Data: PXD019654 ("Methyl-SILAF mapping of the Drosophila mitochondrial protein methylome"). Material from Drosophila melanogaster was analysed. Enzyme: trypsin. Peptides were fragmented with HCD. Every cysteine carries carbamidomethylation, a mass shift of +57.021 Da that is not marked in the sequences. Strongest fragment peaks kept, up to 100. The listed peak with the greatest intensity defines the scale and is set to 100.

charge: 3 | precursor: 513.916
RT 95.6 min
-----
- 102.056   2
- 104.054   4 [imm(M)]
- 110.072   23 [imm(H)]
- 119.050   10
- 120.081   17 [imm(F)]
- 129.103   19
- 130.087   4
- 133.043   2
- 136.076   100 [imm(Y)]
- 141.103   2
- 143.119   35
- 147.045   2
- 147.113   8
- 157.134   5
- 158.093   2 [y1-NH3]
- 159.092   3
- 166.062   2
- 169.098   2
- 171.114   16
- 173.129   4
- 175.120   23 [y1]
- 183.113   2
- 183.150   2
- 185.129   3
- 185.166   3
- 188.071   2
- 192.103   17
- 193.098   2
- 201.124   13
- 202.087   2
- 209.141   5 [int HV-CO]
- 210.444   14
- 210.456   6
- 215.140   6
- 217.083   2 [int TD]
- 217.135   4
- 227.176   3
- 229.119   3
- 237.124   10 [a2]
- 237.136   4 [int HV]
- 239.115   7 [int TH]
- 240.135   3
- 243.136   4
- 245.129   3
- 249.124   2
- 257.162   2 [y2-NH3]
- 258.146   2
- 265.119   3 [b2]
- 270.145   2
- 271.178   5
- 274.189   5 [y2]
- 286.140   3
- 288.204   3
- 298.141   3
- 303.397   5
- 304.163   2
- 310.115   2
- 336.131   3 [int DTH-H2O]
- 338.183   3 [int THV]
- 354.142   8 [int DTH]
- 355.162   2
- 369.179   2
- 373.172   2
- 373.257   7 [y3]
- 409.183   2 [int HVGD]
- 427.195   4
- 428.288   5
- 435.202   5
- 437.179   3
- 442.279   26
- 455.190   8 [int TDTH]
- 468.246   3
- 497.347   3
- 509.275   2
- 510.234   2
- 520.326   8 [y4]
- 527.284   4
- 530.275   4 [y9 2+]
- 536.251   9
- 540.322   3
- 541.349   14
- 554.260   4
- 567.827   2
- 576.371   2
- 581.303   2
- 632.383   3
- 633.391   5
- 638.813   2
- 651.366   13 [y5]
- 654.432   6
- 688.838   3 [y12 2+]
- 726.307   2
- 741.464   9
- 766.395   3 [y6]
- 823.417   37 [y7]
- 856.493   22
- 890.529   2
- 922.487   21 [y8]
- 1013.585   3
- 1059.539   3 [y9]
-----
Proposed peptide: YTDTHVGDMFVVR (prob. 99%)
Mods: none | Formula: C68H102N18O21S | Bond coverage: 11 of 12 | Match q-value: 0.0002 | Source protein: Carbonic anhydrase (CAHbeta, Q9VHJ5) | Neutral mass: 1538.726 Da | Stretches of unproven order: D3-T4
Another precursor seems to contribute: AVDSLVPIGR, 2+, precursor 513.80. Ions: b2 171.11, b3 286.14, b4 373.17, y4 442.28, y5 541.35, y6 654.43, y7 741.46, y8 856.49